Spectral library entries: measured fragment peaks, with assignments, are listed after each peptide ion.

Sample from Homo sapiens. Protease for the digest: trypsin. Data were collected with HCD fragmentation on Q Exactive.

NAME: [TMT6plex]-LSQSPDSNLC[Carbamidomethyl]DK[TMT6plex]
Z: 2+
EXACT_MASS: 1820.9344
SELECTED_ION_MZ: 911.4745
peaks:
138.055/5, 143.126/3, 147.765/3, 167.168/3, 173.149/4,
199.054/3, 203.244/4, 228.662/4, 230.170/100 (cleaved tag), 315.259/27 (a1),
343.254/39 (b1), 376.275/76 (y1), 409.529/6, 430.285/32 (b2), 436.678/5,
491.301/8 (y2), 521.580/5, 530.349/9 (a3), 558.344/28 (b3), 559.508/5,
561.743/5, 576.209/6, 617.381/17 (a4), 645.376/27 (b4), 651.333/27 (y3),
667.093/5, 755.813/5, 757.245/6, 764.415/7 (y4), 857.456/27 (b6),
902.469/8 (p-H2O^2), 965.492/25 (y6), 1058.539/9 (b8), 1077.657/7, 1153.350/7,
1171.617/8 (b9), 1176.209/6, 1177.572/31 (y8), 1264.609/9 (y9), 1446.679/22 (b11),
1479.698/24 (y11), 1627.154/7, 1647.794/8, 1664.813/17, 1667.826/11,
1820.495/6
//
Confidence: very strong, 99%

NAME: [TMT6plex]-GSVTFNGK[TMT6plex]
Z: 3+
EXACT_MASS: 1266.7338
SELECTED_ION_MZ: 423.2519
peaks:
120.081/100 (imm(F)), 120.085/1, 157.125/5, 175.119/8, 176.160/4,
186.092/1, 187.123/7, 188.159/2, 214.147/2, 217.097/1,
221.128/6, 229.167/1, 230.170/41 (cleaved tag), 248.180/8, 259.197/2 (a1),
262.118/2 (internal-FN), 287.192/9 (b1), 287.673/1, 313.243/4, 321.675/1,
338.204/1, 344.213/2, 346.228/19 (a2), 356.212/6 (b2-H2O), 374.223/59 (b2),
376.275/20 (y1), 415.287/1 (y2-H2O), 427.286/2, 432.294/1, 433.297/51 (y2),
443.281/2, 445.297/38 (a3), 450.253/1, 455.281/2 (b3-H2O), 457.297/2,
458.300/5, 463.197/1, 472.287/1, 473.292/59 (b3), 480.293/1,
512.303/2, 530.313/49 (y3-NH3), 530.350/4, 546.344/15 (a4), 547.340/35 (y3),
555.852/2, 556.329/41 (b4-H2O), 556.368/3, 556.853/2, 558.308/8,
574.339/45 (b4), 633.359/1, 658.229/1, 677.383/10 (y4-NH3), 686.436/2,
690.445/2, 693.414/6 (a5), 694.408/2 (y4), 721.407/5 (b5), 881.302/1,
932.098/1, 1108.092/1
//
Confidence: very strong, 99%

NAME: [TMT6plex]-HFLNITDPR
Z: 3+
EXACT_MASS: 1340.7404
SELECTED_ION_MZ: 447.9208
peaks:
120.081/28 (imm(F)), 140.082/3, 149.023/4, 158.092/3 (y1-NH3), 166.086/2,
167.055/2, 170.121/3, 173.150/3, 175.119/28 (y1), 176.160/2,
183.113/2, 184.118/3 (b1^2), 185.103/2, 195.113/2, 200.140/4 (internal-LN-CO),
225.043/1, 228.135/3 (internal-LN), 230.170/20 (cleaved tag), 233.165/2, 243.655/2,
248.181/3, 254.161/4 (y2-H2O), 255.145/10 (y2-NH3), 257.653/5 (b2^2), 272.172/100 (y2),
294.688/2, 300.197/9, 308.684/2, 314.194/3 (b3^2), 317.690/3,
339.234/9 (a1), 345.995/1, 348.705/3, 357.219/2, 359.028/2,
360.029/3, 361.026/5, 362.026/7, 366.226/2, 367.229/52 (b1),
371.216/9 (b4^2), 374.231/5, 376.276/2, 405.247/3, 486.303/6 (a2),
514.298/31 (b2), 599.336/3, 627.382/8 (b3), 713.431/2 (a4), 715.373/2 (y6),
741.425/14 (b4)
//
Confidence: very strong, 99%

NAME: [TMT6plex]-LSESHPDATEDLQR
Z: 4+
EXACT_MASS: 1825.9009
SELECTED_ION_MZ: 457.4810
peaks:
136.076/19, 158.093/8 (y1-NH3), 175.119/32 (y1), 178.134/5, 185.092/3,
188.160/3, 201.124/9, 213.087/17, 227.066/3, 230.170/37 (cleaved tag),
237.124/11, 241.170/7, 248.181/100, 258.108/7, 269.124/5,
269.669/7, 270.109/3, 283.666/11, 284.124/7 (internal-PDA), 286.151/15 (y2-NH3),
289.207/5, 303.178/27 (y2), 345.197/3, 355.208/6, 358.229/7,
367.161/11, 369.211/2, 376.276/38, 378.216/22, 392.214/12 (b5^2),
401.270/5, 416.261/25 (y3), 429.266/18, 439.844/7, 441.711/3,
475.344/28, 497.745/7, 498.253/35 (b7^2), 508.252/5, 519.774/3,
531.289/25 (y4), 533.773/10 (b8^2), 536.245/5, 559.329/7 (b3), 561.357/7,
562.284/3, 562.358/11, 566.323/11, 570.341/4, 575.291/9 (b9-H2O^2),
599.307/2, 606.314/3, 606.814/8, 607.818/12, 608.813/7,
638.408/11, 642.321/6 (y5-H2O), 646.361/11 (b4), 660.331/3 (y5), 673.389/5,
709.407/5, 748.326/5, 755.427/14 (a5), 783.419/18 (b5)
//
Confidence: very strong, 99%